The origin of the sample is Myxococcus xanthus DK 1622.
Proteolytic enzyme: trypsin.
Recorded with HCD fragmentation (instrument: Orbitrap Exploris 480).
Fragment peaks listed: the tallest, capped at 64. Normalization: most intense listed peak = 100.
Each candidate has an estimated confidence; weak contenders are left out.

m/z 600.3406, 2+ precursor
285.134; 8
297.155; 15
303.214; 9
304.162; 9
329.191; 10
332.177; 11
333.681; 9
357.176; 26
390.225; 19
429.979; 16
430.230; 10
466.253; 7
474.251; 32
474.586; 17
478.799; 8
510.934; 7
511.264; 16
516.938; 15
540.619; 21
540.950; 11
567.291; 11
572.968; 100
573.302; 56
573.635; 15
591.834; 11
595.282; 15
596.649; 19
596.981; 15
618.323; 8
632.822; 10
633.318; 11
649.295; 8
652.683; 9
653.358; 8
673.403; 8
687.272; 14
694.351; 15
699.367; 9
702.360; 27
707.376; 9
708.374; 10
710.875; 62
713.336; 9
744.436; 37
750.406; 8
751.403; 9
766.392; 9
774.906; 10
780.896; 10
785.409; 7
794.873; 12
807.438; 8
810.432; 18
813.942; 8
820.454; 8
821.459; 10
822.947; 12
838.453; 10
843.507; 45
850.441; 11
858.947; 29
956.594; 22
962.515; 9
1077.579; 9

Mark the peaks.
303.21: y2
357.18: b3
478.80: y8²⁺
591.83: prec-NH3²⁺
673.40: y5
744.44: y6
751.40: b7-NH3
843.51: y7
956.59: y8

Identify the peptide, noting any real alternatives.
NEIVAQIEKR
Confidence: confident

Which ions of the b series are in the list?
b3.

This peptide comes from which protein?
ATPase, AAA family (MXAN_6610, Q1CXZ5), residues 30 to 39.